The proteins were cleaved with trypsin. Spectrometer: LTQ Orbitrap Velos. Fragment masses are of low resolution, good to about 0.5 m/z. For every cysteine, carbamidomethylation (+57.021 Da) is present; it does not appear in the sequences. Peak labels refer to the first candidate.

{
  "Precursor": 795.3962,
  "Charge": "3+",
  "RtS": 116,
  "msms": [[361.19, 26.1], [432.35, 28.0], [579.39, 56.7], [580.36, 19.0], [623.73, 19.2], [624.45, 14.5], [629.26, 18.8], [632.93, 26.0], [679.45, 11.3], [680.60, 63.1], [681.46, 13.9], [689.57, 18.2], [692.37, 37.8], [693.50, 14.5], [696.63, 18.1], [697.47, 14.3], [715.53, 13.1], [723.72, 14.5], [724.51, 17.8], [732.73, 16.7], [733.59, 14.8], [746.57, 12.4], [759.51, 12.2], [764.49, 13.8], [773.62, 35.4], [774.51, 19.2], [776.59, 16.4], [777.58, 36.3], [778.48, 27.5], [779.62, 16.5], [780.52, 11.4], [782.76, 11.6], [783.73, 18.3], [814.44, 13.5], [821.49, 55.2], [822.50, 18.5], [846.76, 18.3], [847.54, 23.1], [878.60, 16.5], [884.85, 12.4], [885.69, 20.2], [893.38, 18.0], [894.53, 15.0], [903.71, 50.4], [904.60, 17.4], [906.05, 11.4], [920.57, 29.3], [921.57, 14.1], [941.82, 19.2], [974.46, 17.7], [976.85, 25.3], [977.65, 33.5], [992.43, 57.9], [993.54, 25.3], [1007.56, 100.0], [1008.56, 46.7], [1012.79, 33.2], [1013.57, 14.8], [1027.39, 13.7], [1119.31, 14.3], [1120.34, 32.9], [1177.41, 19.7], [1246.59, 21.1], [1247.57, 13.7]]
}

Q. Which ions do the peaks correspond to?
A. 361.19 -> y3 +DVK, 432.35 -> y4 +A, 579.39 -> y5 +F, 692.37 -> y6 +L, 821.49 -> y7 +E, 920.57 -> y8 +V, 1007.56 -> y9 +S, 1120.34 -> y10 +I, 746.57 -> y14++, 878.60 -> y16++ +YT, 629.26 -> b6, 893.38 -> b8 +YT, 992.43 -> b9 +V, 1177.41 -> b11 +GQ, 632.93 -> b12++ +S, 689.57 -> b13++ +I, 782.76 -> b15++ +SV, 903.71 -> b17++ +EL, 1012.79 -> b19++ +FA, 974.46 -> b9-H2O, 680.60 -> b13-H2O++, 773.62 -> b15-H2O++, 580.36 -> y5 isotope, 693.50 -> y6 isotope, 822.50 -> y7 isotope, 921.57 -> y8 isotope, 993.54 -> b9 isotope, 1008.56 -> y9 isotope

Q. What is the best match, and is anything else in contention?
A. LAEGEEYTVGQSISVELFADVK [confident, 99%]

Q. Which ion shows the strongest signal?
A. That's y9 at m/z 1007.56, in other words the last 9 residues (SVELFADVK), charge 1+.

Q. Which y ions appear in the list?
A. y3, y4, y5, y6, y7, y8, y9, y10, y14 and y16.

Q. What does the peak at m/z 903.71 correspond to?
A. m/z 903.71 is due to b17++, that is, the first 17 residues (LAEGEEYTVGQSISVEL), charge 2+.